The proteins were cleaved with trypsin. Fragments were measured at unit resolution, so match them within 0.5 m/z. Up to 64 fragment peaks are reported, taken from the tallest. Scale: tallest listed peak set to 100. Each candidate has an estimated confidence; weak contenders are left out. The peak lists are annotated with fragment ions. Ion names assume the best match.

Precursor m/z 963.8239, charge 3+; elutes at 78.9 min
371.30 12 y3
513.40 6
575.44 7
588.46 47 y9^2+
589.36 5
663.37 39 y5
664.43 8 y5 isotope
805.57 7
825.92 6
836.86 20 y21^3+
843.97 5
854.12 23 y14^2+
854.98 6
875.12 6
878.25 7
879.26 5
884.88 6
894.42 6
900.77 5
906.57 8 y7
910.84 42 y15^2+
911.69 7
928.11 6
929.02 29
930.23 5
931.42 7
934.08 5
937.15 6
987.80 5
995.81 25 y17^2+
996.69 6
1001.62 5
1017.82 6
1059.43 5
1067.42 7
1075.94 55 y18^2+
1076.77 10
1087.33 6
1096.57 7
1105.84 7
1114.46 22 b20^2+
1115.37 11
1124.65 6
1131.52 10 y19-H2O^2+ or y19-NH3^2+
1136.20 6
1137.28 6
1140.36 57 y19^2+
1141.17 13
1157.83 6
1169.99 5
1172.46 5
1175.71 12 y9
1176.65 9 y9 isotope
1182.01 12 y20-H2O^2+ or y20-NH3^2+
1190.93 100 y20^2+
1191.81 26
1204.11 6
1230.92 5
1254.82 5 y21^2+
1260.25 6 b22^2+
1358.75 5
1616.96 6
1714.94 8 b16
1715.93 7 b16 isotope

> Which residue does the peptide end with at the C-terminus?
Arginine, symbol R.

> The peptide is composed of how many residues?
25 amino acid residues.

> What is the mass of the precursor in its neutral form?
2888.450 Da, i.e. (m/z − 1.00728) × 3.

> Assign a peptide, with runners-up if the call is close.
(-17.03)-QVGNKTEC(+57.02)GLLGFVLDLRQDYEPVR (0.99)